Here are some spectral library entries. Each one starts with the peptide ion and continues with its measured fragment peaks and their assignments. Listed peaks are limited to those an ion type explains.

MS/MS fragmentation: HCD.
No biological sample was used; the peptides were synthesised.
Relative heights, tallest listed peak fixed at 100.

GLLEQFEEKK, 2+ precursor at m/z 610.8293
129.102 9 y1-H2O
130.086 2 y1-NH3
143.118 19 a2
147.113 14 y1
171.113 18 b2
243.134 7 int LE
257.195 3 y2-H2O
258.110 2 int EQ
275.208 32 y2
284.197 26 b3
371.193 2 int LEQ
385.244 6 a4
386.242 4 y3-H2O
404.250 16 y3
413.236 15 b4
460.232 3 y7-H2O^2
469.234 16 y7^2
517.263 2 y8-NH3^2
525.777 100 y8^2
533.290 10 y4
541.299 6 b5
601.826 38 p-H2O^2
680.361 19 y5
688.369 4 b6
790.404 3 y6-H2O
791.388 6 y6-NH3
808.417 37 y6
817.406 9 b7
919.449 5 y7-H2O
937.464 54 y7
946.448 25 b8
1050.546 27 y8
1074.560 9 b9
Certainty: 0.99

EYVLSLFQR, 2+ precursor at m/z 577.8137
136.076 1 immonium Y
173.128 4 int LS-CO
175.119 6 y1
185.165 3 int VL-CO
201.123 3 int LS
213.160 3 int VL
263.139 1 int YV
265.118 30 a2
275.102 7 b2-H2O
293.113 39 b2
303.177 8 y2
373.221 1 y6-H2O^2
374.171 34 b3-H2O
382.226 8 y6^2
392.181 22 b3
422.755 4 y7-H2O^2
431.761 4 y7^2
433.219 1 y3-NH3
450.246 28 y3
477.270 1 a4
487.255 9 b4-H2O
505.265 3 b4
546.298 2 y4-NH3
563.330 28 y4
568.808 1 p-H2O^2
574.287 10 b5-H2O
592.296 2 b5
632.351 2 y5-H2O
633.335 2 y5-NH3
650.361 100 y5
687.370 2 b6-H2O
745.438 2 y6-H2O
746.426 1 y6-NH3
763.446 77 y6
862.514 38 y7
Certainty: 0.99

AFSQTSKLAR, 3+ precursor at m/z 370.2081
120.081 38 immonium F
175.119 3 y1
191.118 40 a2
207.113 2 int FS-CO
216.098 12 int SQ
219.113 7 b2
235.107 1 int FS
246.156 3 y2
317.144 2 int SQT
338.211 5 y6^2
346.529 2 y9^3
359.240 6 y3
364.206 2 p-H2O^3
393.235 5 y7-H2O^2
393.727 7 y7-NH3^2
402.240 6 y7^2
436.751 14 y8-H2O^2
445.756 100 y8^2
487.334 4 y4
510.285 11 y9-H2O^2
519.290 31 y9^2
574.367 13 y5
675.414 28 y6
803.474 2 y7
Certainty: 0.99

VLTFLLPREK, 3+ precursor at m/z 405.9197
120.081 1 immonium F
185.165 37 a2
213.160 17 b2
215.139 2 int LT
221.128 13 int TF-CO
249.123 12 int TF
261.160 2 int FL
265.158 2 y4^2
314.207 1 b3
321.700 1 y5^2
344.197 2 int LTF-H2O
362.207 10 int LTF
378.242 6 y6^2
399.916 22 p-H2O^3
451.776 14 y7^2
475.292 3 int LTFL
493.294 2 y8-H2O^2
502.300 100 y8^2
529.309 27 y4
549.837 11 y9-H2O^2
556.350 1 b5-H2O
558.842 32 y9^2
642.393 11 y5
755.477 14 y6
902.546 2 y7
Certainty: 0.99